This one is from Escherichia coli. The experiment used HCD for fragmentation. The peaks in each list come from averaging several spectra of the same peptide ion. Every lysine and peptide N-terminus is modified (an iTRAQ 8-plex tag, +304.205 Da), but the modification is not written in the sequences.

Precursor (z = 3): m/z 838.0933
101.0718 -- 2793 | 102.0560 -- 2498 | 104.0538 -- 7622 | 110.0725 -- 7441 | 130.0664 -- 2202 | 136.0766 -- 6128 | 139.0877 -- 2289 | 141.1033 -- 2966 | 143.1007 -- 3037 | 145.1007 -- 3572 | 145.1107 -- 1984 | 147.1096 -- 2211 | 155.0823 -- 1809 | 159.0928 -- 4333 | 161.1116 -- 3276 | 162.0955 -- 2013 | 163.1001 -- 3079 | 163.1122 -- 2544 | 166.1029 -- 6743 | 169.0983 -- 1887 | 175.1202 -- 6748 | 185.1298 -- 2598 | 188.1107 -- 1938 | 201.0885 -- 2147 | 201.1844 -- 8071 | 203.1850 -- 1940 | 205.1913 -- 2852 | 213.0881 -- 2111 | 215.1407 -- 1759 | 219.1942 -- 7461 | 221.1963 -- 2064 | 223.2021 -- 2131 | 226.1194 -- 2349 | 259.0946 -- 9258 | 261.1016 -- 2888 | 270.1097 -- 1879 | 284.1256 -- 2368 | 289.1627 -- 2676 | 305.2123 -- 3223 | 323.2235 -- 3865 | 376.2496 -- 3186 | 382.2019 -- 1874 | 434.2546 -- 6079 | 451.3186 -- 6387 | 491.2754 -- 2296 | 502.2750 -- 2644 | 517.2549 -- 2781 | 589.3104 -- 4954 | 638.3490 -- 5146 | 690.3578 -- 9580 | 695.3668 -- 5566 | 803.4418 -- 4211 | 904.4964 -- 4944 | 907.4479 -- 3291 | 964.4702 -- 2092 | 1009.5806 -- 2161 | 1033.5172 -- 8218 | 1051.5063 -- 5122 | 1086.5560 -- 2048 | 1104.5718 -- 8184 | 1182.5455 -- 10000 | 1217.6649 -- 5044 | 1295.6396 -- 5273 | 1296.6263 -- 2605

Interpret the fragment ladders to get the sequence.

With a charge of 3+, the precursor at m/z 838.0933 amounts to 2511.258 Da as a neutral molecule.

y series, reading in from the C-terminus, initial value water plus a proton (19.018):
y1 175.1202: +156.1024 = R
y2 289.1627: +114.0425 = N
y4 502.2750: +213.1123 = a gap consistent with G + R, or N + V
y5 589.3104: +87.0354 = S
y6 690.3578: +101.0474 = T
y7 803.4418: +113.0840 = L/I
y8 904.4964: +101.0546 = T
y10 1104.5718: +200.0754 = a gap consistent with A + E, or C + P
y11 1217.6649: +113.0931 = L/I
From: last y ion; to: whole peptide (MH+); difference: 1294.60 = residues left unassigned

b ladder (N-terminus first), start = proton (1.007):
b1 434.2546: +433.2473 = E with the terminal +304.21
b2 491.2754: +57.0208 = G
b3 638.3490: +147.0736 = F
b4 695.3668: +57.0178 = G
b6 907.4479: +212.0811 = a gap consistent with D + P
b7 964.4702: +57.0223 = G
b8 1051.5063: +87.0361 = S
b9 1182.5455: +131.0392 = M
b10 1295.6396: +113.0941 = L/I

So far the sequence reads EGFG{212.0811}GSMLL{200.0754}TLTS{213.1123}NR, with masses in place of the unread parts. L stands for leucine or isoleucine, which have the same mass.

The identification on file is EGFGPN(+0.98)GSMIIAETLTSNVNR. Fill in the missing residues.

212.0811 = PN(+0.98) (calculated 212.080)
200.0754 = AE (calculated 200.080)
213.1123 = NV (calculated 213.111)
The whole peptide comes to 2511.258 Da, against 2511.258 measured.

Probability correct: 0.99
Peaks accounted for:
y1 +R 175.1202
y2 +N 289.1627
y4 +NV 502.2750
y5 +S 589.3104
y6 +T 690.3578
y7 +L 803.4418
y8 +T 904.4964
y9 +E 1033.5172
y10 +A 1104.5718
y11 +I 1217.6649
b1 +E 434.2546
b2 +G 491.2754
b3 +F 638.3490
b4 +G 695.3668
b6 +PN(+0.98) 907.4479
b7 +G 964.4702
b8 +S 1051.5063
b9 +M 1182.5455
b10 +I 1295.6396
y10-H2O 1086.5560
internal-GP 155.0823
internal-IA 185.1298
internal-AE 201.0885
internal-PN(+0.98) 213.0881
internal-TL 215.1407
internal-GPN(+0.98) 270.1097
Imm-E 102.0560
Imm-M 104.0538
whole tag 305.2123
b10 13C 1296.6263